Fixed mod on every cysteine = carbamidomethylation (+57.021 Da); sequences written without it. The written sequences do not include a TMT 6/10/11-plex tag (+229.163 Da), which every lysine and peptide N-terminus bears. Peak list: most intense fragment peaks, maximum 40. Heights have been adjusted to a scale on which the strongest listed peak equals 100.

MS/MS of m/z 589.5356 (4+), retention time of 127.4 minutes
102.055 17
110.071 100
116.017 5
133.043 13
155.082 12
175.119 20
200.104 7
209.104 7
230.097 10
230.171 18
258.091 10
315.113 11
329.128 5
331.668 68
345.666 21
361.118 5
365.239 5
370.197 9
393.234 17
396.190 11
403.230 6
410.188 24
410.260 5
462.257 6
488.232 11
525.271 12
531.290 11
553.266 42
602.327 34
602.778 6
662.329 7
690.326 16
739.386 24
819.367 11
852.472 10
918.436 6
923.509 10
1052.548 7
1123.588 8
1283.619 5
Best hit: YCHEVGPCAEALHAQVER (prob. 99%)
Calculated mass: 2354.1099 Da; Mass error: +1.4 ppm; Share of listed intensity explained: 85%; Bond coverage: 16 of 17; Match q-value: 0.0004; Protein: Myb-binding protein 1A (Mybbp1a, Q7TPV4); Protein's organism: Mus musculus; Measured neutral mass: 2354.113 Da
Fragment ions: 102.055 E immonium; 110.071 H immonium; 133.043 C(cam) immonium; 155.082 GP internal; 175.119 y_1; 200.104 AQ internal; 209.104 HA internal; 230.097 PC-CO internal; 230.171 intact tag; 258.091 PC internal; 315.113 GPC internal; 329.128 PCA internal; 345.666 b_3^2+; 361.118 CAE internal; 365.239 a_1; 370.197 y_6^2+; 393.234 b_1; 403.230 y_3; 410.188 b_4^2+; 462.257 y_8^2+; 488.232 b_6^2+; 525.271 a_2; 531.290 y_4; 553.266 b_2; 602.327 y_5; 662.329 a_3; 690.326 b_3; 739.386 y_6; 819.367 b_4; 852.472 y_7; 918.436 b_5; 923.509 y_8; 1052.548 y_9; 1123.588 y_10; 1283.619 y_11

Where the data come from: The sample is from Mus musculus. Sample conditions: strain: C3H/10T1/2; material: cell lysate; extract: 4xS1m aptamer RNA pulldown, RNase A eluate. Proteins were proteolysed with trypsin. Mass spectrometer LTQ Orbitrap Elite, fragmentation HCD.